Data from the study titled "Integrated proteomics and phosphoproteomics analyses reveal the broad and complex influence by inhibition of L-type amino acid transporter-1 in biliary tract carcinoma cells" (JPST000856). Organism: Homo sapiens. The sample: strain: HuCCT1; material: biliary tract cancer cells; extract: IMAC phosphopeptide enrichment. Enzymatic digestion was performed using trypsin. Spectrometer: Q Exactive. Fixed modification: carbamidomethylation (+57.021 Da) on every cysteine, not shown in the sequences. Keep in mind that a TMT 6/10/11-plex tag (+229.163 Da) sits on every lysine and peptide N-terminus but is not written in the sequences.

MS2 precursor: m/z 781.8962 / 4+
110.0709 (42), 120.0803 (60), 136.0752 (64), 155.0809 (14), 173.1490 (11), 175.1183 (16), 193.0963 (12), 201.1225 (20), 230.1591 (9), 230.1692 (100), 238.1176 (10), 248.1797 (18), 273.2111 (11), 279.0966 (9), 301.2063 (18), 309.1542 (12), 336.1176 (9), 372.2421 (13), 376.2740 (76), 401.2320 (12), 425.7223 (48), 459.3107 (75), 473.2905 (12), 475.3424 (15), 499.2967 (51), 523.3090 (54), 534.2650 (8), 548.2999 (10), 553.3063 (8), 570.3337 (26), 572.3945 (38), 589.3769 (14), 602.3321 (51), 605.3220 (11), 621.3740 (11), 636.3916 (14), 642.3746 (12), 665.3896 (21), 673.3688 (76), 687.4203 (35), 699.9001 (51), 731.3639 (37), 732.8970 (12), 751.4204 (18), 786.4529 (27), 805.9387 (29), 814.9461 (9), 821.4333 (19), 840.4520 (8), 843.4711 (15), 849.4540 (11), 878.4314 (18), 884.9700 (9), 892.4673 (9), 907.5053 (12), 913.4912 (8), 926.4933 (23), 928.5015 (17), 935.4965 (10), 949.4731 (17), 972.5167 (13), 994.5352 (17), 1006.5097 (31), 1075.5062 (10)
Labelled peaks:
  376.2740 y1 +K
  523.3090 y2 +M[Oxidation]
  636.3916 y3 +I
  751.4204 y4 +D
  301.2063 b1 +A
  372.2421 b2 +A
  473.2905 b3 +T
  602.3321 b4 +E
  673.3688 b5 +A
  786.4529 b6 +L
  843.4711 b7 +G
  972.5167 b8 +E
  665.3896 b9^2 +K
  459.3107 y2-CH4SO
  572.3945 y3-CH4SO
  687.4203 y4-CH4SO
  907.5053 y6-CH4SO
  994.5352 y7-CH4SO
  699.9001 b10-H3PO4^2
  805.9387 b12-H3PO4^2
  849.4540 b13-H3PO4^2
  884.9700 b14-H3PO4^2
  935.4965 b15-H3PO4^2
  273.2111 a1
  336.1176 int GYD
  136.0752 imm(Y)
  230.1692 cleaved tag
Assignment: AATEALGEKS[Phospho]PDSATVSGYDIM[Oxidation]K 98%
Mods: phosphorylation on S10 and oxidation on M22; Calculated monoisotopic mass: 3123.5655 Da; Matched intensity: 56%; Backbone bonds with an ion: 13 of 22; Protein match: Myosin phosphatase Rho-interacting protein (MPRIP, Q6WCQ1); Organism: Homo sapiens; Order not fixed by the main ion series: S10-Y19